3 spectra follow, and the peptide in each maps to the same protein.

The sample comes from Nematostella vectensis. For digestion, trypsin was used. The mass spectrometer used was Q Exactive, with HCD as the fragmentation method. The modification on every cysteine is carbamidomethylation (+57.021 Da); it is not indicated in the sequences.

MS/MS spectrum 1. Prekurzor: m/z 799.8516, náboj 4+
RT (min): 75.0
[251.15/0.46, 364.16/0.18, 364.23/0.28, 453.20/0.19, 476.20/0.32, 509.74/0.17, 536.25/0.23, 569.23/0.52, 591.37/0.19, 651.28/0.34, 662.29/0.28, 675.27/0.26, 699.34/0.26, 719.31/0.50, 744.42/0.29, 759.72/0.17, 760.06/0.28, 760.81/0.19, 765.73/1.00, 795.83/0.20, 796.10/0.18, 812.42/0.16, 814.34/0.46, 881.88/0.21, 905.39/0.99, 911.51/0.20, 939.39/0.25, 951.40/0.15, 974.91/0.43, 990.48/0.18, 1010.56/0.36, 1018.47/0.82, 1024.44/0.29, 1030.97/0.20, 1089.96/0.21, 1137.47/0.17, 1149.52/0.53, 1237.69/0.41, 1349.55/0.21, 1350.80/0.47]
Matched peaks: y_3 +CGK (364.16), y_5 +AT (536.25), y_6 +D (651.28), y_7 +Y (814.34), y_8 +H (951.40), y_8++ (476.20), y_10 +GE (1137.47), y_10++ (569.23), y_12 +PD (1349.55), y_12++ (675.27), y_14++ +GN (760.81), y_16++ +NK (881.88), y_17++ +D (939.39), y_18++ +A (974.91), y_19++ +V (1024.44), y_20++ +M (1089.96), b_5 (662.29), b_6 +G (719.31), b_7 +W (905.39), b_7++ (453.20), b_8 +L (1018.47), b_8++ (509.74), b_9 +M (1149.52), a_8 (990.48)
Candidates:
- RFENDGWLMVADNKGNPDGEHYDATCGK - 99%

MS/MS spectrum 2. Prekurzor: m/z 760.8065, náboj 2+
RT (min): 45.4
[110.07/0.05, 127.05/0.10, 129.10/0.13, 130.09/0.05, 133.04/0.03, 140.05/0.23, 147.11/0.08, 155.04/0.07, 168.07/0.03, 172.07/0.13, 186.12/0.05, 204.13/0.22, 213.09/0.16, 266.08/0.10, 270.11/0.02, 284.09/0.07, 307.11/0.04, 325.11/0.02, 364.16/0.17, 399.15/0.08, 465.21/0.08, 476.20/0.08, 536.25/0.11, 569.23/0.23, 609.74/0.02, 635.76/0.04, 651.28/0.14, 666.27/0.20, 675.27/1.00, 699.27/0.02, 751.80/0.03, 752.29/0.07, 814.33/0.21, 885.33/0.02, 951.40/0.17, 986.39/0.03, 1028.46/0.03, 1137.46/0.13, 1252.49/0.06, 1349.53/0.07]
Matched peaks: y_1 +K (147.11), y_2 +G (204.13), y_3 +C (364.16), y_4 +T (465.21), y_5 +A (536.25), y_6 +D (651.28), y_7 +Y (814.33), y_8 +H (951.40), y_8++ (476.20), y_10 +GE (1137.46), y_10++ (569.23), y_11 +D (1252.49), y_12 +P (1349.53), y_12++ (675.27), b_2 +GN (172.07), y_1-H2O (129.10), y_1-NH3 (130.09), y_2-H2O (186.12), y_12-H2O++ (666.27), b_2-NH3 (155.04), parent-H2O++ (751.80), parent-NH3++ (752.29), internal PD (213.09), internal PDG (270.11), internal PDGE (399.15), internal PDGEHY (699.27), Imm-H (110.07), Imm-C(cam) (133.04)
Candidates:
- GNPDGEHYDATCGK - 99%

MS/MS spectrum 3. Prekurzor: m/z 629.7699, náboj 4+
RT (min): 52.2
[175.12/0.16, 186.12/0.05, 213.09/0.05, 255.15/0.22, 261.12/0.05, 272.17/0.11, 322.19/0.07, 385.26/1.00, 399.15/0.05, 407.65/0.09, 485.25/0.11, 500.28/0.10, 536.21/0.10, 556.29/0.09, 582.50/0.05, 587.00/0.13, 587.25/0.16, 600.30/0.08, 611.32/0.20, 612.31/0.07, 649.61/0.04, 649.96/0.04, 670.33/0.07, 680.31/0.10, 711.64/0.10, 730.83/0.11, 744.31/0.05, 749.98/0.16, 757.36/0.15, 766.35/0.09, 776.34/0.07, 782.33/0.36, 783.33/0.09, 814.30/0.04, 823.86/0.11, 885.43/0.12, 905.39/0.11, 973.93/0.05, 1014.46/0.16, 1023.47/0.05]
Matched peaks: y_1 +R (175.12), y_2 +F (322.19), y_3 +Y (485.25), y_4 +A (556.29), y_5 +N (670.33), y_6 +S (757.36), y_8 +EQ (1014.46), y_10++ +GK (600.30), y_11++ +C (680.31), y_12++ +T (730.83), y_13++ +A (766.35), y_14++ +D (823.86), y_15++ +Y (905.39), y_16++ +H (973.93), y_16+++ (649.61), y_18+++ +GE (711.64), y_19+++ +D (749.98), y_20+++ +P (782.33), y_20++++ (587.00), internal GK (186.12), internal PD (213.09), internal PDGE (399.15), internal PDGEH (536.21), y_20++++ M+1 (587.25)
Candidates:
- GNPDGEHYDATCGKEQSNAYFR - 99%

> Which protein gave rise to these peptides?
Uncharacterized protein (NEMVEDRAFT_v1g243058, A7S5T2).

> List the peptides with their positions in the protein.
RFENDGWLMVADNKGNPDGEHYDATCGK (146-173), GNPDGEHYDATCGK (160-173), GNPDGEHYDATCGKEQSNAYFR (160-181).

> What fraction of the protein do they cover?
36 of the 329 residues, or 11%.